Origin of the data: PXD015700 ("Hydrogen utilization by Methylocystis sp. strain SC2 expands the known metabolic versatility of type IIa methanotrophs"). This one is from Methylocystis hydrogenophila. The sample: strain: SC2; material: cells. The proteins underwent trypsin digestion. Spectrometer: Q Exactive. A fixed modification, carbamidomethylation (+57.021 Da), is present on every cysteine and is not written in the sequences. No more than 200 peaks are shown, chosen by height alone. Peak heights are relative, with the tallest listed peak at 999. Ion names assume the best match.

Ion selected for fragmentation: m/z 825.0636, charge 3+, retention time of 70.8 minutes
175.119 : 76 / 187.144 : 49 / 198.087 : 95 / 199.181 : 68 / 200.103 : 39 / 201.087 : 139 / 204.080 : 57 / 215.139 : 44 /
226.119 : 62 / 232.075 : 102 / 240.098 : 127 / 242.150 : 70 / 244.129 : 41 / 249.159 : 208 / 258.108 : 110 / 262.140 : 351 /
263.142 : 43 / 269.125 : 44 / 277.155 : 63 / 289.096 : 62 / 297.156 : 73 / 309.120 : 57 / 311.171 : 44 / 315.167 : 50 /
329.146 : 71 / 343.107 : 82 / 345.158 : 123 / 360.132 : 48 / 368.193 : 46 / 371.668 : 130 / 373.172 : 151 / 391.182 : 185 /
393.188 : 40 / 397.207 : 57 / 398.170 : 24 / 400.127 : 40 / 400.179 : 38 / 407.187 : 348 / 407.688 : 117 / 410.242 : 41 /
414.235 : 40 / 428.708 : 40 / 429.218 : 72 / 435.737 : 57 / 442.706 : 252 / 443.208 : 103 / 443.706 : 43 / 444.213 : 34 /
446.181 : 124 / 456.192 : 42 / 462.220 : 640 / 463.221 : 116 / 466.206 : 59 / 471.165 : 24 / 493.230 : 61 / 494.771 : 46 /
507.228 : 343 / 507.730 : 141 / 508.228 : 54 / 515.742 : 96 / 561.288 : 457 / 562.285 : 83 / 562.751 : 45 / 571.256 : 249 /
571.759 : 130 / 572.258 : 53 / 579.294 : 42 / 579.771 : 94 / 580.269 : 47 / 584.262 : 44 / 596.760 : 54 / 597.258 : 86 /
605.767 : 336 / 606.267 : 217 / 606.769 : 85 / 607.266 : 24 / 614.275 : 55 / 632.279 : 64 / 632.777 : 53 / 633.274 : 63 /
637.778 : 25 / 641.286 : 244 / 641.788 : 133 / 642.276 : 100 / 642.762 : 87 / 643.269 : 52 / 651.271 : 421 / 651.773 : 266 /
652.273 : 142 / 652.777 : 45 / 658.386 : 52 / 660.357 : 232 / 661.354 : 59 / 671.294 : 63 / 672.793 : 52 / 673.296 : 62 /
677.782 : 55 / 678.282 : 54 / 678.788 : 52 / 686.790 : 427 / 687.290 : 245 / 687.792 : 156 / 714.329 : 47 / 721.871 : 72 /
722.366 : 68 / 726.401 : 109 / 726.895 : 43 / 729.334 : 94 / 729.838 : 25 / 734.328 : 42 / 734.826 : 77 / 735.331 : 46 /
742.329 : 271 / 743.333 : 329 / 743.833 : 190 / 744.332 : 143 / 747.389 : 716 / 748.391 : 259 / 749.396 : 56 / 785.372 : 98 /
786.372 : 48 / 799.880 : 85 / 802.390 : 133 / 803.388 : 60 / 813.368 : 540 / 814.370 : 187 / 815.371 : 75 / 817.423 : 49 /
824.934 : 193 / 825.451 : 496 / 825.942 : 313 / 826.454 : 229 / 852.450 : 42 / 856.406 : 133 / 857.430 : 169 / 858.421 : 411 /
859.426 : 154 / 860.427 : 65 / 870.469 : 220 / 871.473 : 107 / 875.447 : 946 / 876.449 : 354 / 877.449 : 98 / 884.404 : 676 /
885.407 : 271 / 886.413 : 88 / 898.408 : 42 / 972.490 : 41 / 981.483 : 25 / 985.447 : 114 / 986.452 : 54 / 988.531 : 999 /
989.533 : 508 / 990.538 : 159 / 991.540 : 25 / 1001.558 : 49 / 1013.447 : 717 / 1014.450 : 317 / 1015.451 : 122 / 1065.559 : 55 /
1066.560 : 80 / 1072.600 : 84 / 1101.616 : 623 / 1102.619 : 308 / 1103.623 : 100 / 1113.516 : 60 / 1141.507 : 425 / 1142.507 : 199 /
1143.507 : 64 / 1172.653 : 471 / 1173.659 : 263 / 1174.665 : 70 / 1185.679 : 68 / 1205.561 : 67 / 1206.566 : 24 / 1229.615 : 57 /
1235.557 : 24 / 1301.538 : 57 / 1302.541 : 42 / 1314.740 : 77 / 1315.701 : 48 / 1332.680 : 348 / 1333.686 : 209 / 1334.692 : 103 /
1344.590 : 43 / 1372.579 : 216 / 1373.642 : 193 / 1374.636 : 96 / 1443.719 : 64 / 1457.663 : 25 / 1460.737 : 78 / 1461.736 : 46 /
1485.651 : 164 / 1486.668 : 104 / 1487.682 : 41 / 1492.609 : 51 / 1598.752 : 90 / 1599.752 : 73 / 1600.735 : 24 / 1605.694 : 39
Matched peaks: no ion series assigned
Best match: no reliable match
Observed mass: 2472.169 Da